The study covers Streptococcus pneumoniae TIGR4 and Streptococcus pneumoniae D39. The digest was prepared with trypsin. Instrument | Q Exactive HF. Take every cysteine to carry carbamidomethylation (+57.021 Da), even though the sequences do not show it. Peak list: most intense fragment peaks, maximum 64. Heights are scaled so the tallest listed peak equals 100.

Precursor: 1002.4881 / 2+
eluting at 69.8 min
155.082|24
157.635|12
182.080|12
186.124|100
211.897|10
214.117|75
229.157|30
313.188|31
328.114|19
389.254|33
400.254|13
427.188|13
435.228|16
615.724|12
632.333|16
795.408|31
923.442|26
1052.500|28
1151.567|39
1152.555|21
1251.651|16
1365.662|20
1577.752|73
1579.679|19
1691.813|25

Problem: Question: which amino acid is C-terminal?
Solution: Arginine, R.

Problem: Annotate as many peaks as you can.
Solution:
| m/z | ion |
|---|---|
| 389.254 | y3 +TLR |
| 632.333 | y6 +GAD |
| 795.408 | y7 +Y |
| 923.442 | y8 +Q |
| 1052.500 | y9 +E |
| 1151.567 | y10 +V |
| 1365.662 | y12 +DV |
| 1577.752 | y14 +PD |
| 1691.813 | y15 +N |
| 214.117 | b2 +NV |
| 313.188 | b3 +V |
| 186.124 | a2 |
| 328.114 | PDD internal |

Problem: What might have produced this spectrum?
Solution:
#1 NVVNPDDVVEQYGADTLR (99%)

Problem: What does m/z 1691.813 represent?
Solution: Ion y15 is the peak at m/z 1691.813: the last 15 residues (NPDDVVEQYGADTLR), charge 1+.

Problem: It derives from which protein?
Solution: Leucine--tRNA ligase (leuS, Q04MJ2, Streptococcus pneumoniae), residues 617 to 634.